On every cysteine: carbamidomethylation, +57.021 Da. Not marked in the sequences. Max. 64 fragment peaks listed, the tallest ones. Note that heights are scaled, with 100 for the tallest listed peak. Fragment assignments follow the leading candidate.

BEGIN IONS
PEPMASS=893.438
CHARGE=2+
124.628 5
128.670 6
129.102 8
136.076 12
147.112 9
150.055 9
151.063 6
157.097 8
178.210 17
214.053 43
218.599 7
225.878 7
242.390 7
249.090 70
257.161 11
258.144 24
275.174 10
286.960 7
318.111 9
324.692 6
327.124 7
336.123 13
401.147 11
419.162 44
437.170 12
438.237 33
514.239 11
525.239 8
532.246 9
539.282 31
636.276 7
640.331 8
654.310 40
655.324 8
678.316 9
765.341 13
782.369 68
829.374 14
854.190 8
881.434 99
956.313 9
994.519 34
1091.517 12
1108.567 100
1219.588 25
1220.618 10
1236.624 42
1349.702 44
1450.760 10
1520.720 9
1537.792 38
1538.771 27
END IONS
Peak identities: 147.11 [y1], 275.17 [y2], 438.24 [y3], 539.28 [y4], 654.31 [y5], 782.37 [y6], 881.43 [y7], 994.52 [y8], 1108.57 [y9], 1236.62 [y10], 1349.70 [y11], 1450.76 [y12], 1537.79 [y13], 249.09 [b2], 336.12 [b3], 437.17 [b4], 678.32 [b6], 129.10 [y1-H2O], 257.16 [y2-H2O], 258.14 [y2-NH3], 765.34 [y6-NH3], 1219.59 [y10-NH3], 318.11 [b3-H2O], 419.16 [b4-H2O], 532.25 [b5-H2O], 136.08 [immonium Y]
Ranked matches:
1. TM[Oxidation]STLQNIVQDTYQK | 0.99
Mods: oxidation on M2; Elemental formula: C75H124N20O28S; Theoretical neutral mass: 1784.8615 Da; Share of listed intensity explained: 75%; Bond coverage: 13 of 14; Protein: Pyridoxal kinase (LOC113499034, A0A7E5W3S8); Protein positions: 244-258; Order taken from the database: T1-M2

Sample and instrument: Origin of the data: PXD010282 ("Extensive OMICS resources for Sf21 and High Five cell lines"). The study covers Spodoptera frugiperda and Trichoplusia ni. Experimental condition: strain: High Five; material: cells; extract: tryptic peptides, high pH reversed-phase prefractionated; method: MaxQuant Andromeda peak list, HCD FTMS. The protease here was trypsin. Note that fragments of known charge are reported as if singly charged.